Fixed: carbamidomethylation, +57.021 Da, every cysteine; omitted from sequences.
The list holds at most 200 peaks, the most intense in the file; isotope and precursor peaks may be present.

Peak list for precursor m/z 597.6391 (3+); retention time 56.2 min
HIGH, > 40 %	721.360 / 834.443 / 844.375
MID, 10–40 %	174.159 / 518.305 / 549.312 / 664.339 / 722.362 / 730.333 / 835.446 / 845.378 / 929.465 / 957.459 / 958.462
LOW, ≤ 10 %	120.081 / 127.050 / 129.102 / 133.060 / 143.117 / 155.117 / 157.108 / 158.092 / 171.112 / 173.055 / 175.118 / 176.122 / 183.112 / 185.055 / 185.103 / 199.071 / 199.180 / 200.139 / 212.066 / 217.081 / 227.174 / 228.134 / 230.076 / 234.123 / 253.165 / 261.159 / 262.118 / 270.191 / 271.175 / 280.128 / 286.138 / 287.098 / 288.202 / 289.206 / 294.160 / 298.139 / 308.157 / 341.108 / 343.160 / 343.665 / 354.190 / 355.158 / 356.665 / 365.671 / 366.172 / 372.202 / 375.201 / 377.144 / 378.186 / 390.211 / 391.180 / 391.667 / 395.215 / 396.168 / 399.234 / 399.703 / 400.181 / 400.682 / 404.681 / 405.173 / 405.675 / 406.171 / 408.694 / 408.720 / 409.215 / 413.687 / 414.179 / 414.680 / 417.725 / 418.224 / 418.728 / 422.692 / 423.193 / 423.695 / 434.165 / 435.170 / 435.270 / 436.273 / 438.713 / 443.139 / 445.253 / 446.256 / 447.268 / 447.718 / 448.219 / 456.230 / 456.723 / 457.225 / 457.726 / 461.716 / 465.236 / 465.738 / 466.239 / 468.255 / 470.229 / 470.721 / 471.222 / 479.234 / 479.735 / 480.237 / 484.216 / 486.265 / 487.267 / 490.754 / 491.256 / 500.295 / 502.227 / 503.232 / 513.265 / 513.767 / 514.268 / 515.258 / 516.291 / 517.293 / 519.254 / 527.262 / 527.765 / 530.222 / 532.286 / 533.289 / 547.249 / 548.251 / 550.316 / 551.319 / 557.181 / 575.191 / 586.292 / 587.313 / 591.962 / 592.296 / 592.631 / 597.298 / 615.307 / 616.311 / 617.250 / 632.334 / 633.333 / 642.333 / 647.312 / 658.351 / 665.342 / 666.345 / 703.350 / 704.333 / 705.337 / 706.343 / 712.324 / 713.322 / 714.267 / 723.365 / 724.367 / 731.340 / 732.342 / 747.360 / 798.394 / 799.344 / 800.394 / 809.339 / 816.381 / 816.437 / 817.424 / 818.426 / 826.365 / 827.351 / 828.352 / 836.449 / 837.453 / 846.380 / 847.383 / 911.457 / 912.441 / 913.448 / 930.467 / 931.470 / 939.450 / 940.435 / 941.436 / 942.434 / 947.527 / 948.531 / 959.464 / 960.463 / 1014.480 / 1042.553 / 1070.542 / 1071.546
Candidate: IRESEDNILGDNFLR (99%)
PTMs: none; Molecular formula: C76H123N23O27; Calculated mass: 1789.8959 Da; Mass error: -0.2 ppm; Bond coverage: 13 of 14; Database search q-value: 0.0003; Protein match: Secreted aspartic protease 5 (SAP5, P43094); Residues: 374-388; Protein's organism: Candida albicans; Neutral mass: 1789.895 Da
Peaks accounted for:
120.081 Imm-F
143.117 LG-28 internal
157.108 y1-18
158.092 y1-17
171.112 LG internal
173.055 GD internal
175.118 y1
176.122 y1+i
199.071 ES-18 internal
199.180 IL-28 internal
200.139 NI-28 internal
217.081 ES internal
227.174 IL internal
228.134 NI internal
230.076 DN internal
234.123 NF-28 internal
253.165 b2-17
261.159 FL internal
262.118 NF internal
270.191 b2
271.175 y2-17
286.138 LGD internal
287.098 GDN internal
288.202 y2
289.206 y2+i
308.157 b5(2+)
343.160 DNI internal
356.665 b6-18(2+)
365.671 b6(2+)
366.172 b6(2+)+i
375.201 NFL internal
377.144 DNF internal
399.234 b3
400.181 LGDN internal
408.720 y7-18(2+)
409.215 y7-17(2+)
413.687 b7-18(2+)
414.179 b7-17(2+)
414.680 b7-17(2+)+i
417.725 y7(2+)
418.224 y7(2+)+i
418.728 y7(2+)+2i
422.692 b7(2+)
423.193 b7(2+)+i
423.695 b7(2+)+2i
434.165 GDNF internal
435.170 GDNF internal+i
435.270 y3
436.273 y3+i
468.255 b4-18
470.229 b8-18(2+)
470.721 b8-17(2+)
471.222 b8-17(2+)+i
479.234 b8(2+)
479.735 b8(2+)+i
480.237 b8(2+)+2i
486.265 b4
487.267 b4+i
502.227 RESE internal
503.232 RESE internal+i
527.262 b9-17(2+)
527.765 b9-17(2+)+i
532.286 y4-17
533.289 y4-17+i
549.312 y4
550.316 y4+i
551.319 y4+2i
587.313 a5
591.962 precursor-17(3+)
592.296 precursor-17(3+)+i
592.631 precursor-17(3+)+2i
615.307 b5
616.311 b5+i
647.312 y5-17
664.339 y5
665.342 y5+i
666.345 y5+2i
703.350 y6-18
704.333 y6-17
705.337 y6-17+i
706.343 y6-17+2i
712.324 b6-18
713.322 b6-18+i
721.360 y6
722.362 y6+i
723.365 y6+2i
724.367 y6+3i
730.333 b6
731.340 b6+i
732.342 b6+2i
816.381 a7
816.437 y7-18
817.424 y7-17
818.426 y7-17+i
826.365 b7-18
827.351 b7-17
828.352 b7-17+i
834.443 y7
835.446 y7+i
836.449 y7+2i
837.453 y7+3i
844.375 b7
845.378 b7+i
846.380 b7+2i
847.383 b7+3i
929.465 a8
930.467 a8+i
931.470 a8+2i
939.450 b8-18
940.435 b8-17
941.436 b8-17+i
942.434 b8-17+2i
947.527 y8
948.531 y8+i
957.459 b8
958.462 b8+i
959.464 b8+2i
960.463 b8+3i
1042.553 a9
1070.542 b9
1071.546 b9+i

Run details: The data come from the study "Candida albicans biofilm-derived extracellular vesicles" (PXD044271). Species of origin: Candida albicans. Biofilm EVs (20 µg protein) lysed in SDS with sonication, TCA precipitated, SP3 bead cleanup, DTT/IAA, Trypsin/Lys-C digestion; nanoLC (PepMap C18) coupled to Q Exactive, data-dependent MS/MS, Mascot search against Swiss-Prot Fungi. Recorded for this sample: strain: SC5314; material: biofilm-derived extracellular vesicles; medium: RPMI 1640 with HEPES; time: 48 h biofilm growth. Proteolytic enzyme: trypsin. Measurements were performed with Q Exactive HF as the instrument.